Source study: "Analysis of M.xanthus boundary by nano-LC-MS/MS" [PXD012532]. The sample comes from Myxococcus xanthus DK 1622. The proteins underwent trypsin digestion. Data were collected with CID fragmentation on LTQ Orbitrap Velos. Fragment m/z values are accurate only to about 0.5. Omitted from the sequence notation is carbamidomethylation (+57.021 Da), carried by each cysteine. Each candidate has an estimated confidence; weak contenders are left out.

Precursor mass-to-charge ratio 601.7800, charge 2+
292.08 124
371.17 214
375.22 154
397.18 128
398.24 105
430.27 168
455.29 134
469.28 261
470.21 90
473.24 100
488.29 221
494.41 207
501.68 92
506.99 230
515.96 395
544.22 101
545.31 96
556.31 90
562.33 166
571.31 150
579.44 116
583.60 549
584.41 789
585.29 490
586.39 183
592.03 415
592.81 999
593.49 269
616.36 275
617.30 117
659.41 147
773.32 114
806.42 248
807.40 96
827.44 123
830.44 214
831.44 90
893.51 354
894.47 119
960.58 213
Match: GDHSFNDAALR 99%
Elemental formula: C50H75N17O18
Cleavages seen: 6 of 10
Source protein: Lipoprotein, BMP family (MXAN_5711, Q1D0H4)
Residues: 54-64
Protein's organism: Myxococcus xanthus
Precursor neutral mass: 1201.545 Da
Stretches of unproven order: G1-D2, A8-R11
Marked peaks:
292.08 124 b3-H2O
371.17 214 unassigned
375.22 154 unassigned
397.18 128 b4
398.24 105 unassigned
430.27 168 y4
455.29 134 unassigned
469.28 261 unassigned
470.21 90 unassigned
473.24 100 unassigned
488.29 221 unassigned
494.41 207 unassigned
501.68 92 unassigned
506.99 230 unassigned
515.96 395 y9^2+
544.22 101 b5
545.31 96 y5
556.31 90 unassigned
562.33 166 unassigned
571.31 150 unassigned
579.44 116 unassigned
583.60 549 unassigned
584.41 789 unassigned
585.29 490 unassigned
586.39 183 unassigned
592.03 415 unassigned
592.81 999 precursor-H2O^2+
593.49 269 unassigned
616.36 275 unassigned
617.30 117 unassigned
659.41 147 y6
773.32 114 b7
806.42 248 y7
807.40 96 y7 M+1
827.44 123 unassigned
830.44 214 unassigned
831.44 90 unassigned
893.51 354 y8
894.47 119 y8 M+1
960.58 213 unassigned